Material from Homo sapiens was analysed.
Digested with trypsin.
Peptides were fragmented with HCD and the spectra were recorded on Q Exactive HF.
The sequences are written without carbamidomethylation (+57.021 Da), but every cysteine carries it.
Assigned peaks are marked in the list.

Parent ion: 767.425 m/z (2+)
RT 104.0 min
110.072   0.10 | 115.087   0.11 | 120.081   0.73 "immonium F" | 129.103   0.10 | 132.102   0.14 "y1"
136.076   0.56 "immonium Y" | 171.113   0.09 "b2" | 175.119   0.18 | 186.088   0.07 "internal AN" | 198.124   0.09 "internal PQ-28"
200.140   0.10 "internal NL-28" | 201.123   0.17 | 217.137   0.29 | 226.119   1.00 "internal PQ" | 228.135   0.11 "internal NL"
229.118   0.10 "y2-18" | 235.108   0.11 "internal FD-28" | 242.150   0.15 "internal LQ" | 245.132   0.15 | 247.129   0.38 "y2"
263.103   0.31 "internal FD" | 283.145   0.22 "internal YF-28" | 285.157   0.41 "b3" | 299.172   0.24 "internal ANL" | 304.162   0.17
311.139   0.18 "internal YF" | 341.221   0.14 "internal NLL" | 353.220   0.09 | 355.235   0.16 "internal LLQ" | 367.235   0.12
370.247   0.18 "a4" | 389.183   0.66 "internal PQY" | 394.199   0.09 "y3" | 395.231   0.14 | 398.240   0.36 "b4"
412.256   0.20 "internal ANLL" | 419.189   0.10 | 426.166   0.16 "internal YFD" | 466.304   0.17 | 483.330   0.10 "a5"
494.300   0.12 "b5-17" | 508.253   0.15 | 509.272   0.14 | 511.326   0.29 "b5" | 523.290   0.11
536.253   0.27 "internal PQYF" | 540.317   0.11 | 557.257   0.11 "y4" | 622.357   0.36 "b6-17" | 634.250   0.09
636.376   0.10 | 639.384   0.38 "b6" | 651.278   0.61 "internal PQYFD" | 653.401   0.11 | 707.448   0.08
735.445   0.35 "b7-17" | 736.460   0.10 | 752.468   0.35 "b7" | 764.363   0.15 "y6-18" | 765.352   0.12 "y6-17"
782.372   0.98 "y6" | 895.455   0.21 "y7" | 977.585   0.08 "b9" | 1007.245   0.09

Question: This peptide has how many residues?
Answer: 13 residues long.

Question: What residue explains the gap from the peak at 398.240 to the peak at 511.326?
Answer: Difference 113.086, in line with leucine or isoleucine (L/I) (residue mass 113.084).

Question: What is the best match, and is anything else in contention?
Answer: VANLLQIPQYFDL
Confidence: high, 99%

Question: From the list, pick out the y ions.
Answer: y1, y2, y3, y4, y6 and y7.